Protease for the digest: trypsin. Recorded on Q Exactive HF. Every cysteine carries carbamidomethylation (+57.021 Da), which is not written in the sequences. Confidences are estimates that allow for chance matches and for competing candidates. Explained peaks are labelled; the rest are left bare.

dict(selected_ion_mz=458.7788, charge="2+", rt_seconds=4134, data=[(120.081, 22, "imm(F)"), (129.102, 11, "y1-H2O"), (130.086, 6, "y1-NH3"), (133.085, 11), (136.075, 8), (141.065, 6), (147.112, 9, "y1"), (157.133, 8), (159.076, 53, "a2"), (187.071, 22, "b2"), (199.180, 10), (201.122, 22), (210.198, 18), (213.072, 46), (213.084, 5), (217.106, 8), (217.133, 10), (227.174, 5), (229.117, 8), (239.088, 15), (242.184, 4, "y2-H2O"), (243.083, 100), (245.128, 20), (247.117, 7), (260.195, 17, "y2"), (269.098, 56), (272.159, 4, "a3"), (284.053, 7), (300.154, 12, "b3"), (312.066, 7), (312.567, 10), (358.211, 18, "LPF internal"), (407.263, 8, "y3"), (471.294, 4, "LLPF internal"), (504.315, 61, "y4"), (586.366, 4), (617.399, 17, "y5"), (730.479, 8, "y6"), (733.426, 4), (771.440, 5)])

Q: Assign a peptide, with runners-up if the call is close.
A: DALLPFLK
Confidence: confident, 99%

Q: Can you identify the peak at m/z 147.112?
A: Peak m/z 147.112 -> y1: the last residue (K), charge 1+.

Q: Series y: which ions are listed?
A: y1, y2, y3, y4, y5 and y6.

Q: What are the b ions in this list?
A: b2 and b3.